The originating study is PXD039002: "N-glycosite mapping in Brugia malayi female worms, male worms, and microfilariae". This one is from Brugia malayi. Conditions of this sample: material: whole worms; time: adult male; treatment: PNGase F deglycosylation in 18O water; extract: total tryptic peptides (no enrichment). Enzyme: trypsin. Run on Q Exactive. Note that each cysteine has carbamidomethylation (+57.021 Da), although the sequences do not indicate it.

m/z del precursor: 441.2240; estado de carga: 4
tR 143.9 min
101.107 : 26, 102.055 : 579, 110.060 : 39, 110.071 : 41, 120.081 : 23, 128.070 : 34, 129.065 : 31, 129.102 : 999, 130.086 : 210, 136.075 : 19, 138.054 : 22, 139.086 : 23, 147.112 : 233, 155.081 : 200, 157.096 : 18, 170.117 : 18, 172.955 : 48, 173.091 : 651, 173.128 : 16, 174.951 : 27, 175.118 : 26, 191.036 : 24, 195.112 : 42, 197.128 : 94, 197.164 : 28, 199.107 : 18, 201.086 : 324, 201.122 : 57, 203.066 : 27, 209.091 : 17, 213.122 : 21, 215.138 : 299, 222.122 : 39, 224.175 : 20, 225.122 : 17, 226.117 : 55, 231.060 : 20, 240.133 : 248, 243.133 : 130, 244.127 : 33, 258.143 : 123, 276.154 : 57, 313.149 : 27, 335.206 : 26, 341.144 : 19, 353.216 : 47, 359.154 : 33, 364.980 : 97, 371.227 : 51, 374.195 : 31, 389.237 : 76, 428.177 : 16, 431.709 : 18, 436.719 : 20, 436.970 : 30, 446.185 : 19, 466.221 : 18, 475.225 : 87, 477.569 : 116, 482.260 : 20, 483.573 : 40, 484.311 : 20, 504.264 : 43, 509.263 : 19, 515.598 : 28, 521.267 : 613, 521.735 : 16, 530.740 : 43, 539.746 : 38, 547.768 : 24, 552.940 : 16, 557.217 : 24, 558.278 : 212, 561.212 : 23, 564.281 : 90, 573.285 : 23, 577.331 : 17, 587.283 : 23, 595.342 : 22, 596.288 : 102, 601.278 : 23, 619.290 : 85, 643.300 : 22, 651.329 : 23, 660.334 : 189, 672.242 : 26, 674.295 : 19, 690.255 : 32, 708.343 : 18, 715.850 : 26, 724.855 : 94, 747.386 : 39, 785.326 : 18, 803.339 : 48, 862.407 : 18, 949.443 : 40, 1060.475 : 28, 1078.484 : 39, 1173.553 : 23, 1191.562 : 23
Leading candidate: AELEKLESDKDDLEK
Assignment confidence: firm, 99%
Calculated mass: 1760.8680 Da
Order not fixed by the main ion series: none
Marked peaks: 101.107 = imm. K; 102.055 = imm. E; 129.102 = y1-H2O; 130.086 = y1-NH3; 147.112 = y1; 173.091 = a2; 201.086 = b2; 203.066 = internal SD; 215.138 = internal EL-CO; 225.122 = internal EL-H2O; 231.060 = internal DD; 243.133 = internal EL; 244.127 = internal DK; 258.143 = y2-H2O; 276.154 = y2; 359.154 = internal DKD; 371.227 = y3-H2O; 374.195 = y6++; 389.237 = y3; 431.709 = y7++; 436.719 = precursor-H2O++++; 436.970 = precursor-NH3++++; 446.185 = internal SDKD; 466.221 = y8-H2O++; 475.225 = y8++; 483.573 = y12+++; 484.311 = internal LEKL; 504.264 = y4; 521.267 = y13+++; 530.740 = y9-H2O++; 539.746 = y9++; 564.281 = y14+++; 587.283 = y10-H2O++; 596.288 = y10++; 601.278 = y5-H2O; 619.290 = y5; 651.329 = y11-H2O++; 660.334 = y11++; 715.850 = y12-H2O++; 724.855 = y12++; 747.386 = y6; 862.407 = y7; 949.443 = y8; 1060.475 = y9-H2O; 1078.484 = y9; 1173.553 = y10-H2O; 1191.562 = y10